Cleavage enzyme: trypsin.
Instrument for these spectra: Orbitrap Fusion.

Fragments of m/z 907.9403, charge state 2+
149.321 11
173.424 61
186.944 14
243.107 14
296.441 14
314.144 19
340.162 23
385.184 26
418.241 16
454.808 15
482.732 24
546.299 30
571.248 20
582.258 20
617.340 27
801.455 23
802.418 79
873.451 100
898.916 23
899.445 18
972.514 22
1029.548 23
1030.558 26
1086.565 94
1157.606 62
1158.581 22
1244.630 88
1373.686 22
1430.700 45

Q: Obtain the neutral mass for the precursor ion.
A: Using (m/z − 1.00728) × 2, the mass is 1813.866 Da.

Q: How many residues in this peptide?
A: 24 amino acid residues.

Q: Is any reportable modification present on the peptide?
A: None.

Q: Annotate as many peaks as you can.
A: 243.11 b4, 314.14 b5, 385.18 b6, 418.24 y4, 546.30 y6, 571.25 b8, 617.34 y7, 802.42 y10, 873.45 y11, 972.51 y12, 1029.55 y13, 1030.56 y13 M+1, 1086.57 y14, 1157.61 y15, 1244.63 y16, 1373.69 y17, 1430.70 y18

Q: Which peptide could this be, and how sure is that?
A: AGGGAAGESAGGVAGGAAGASVGR (99%)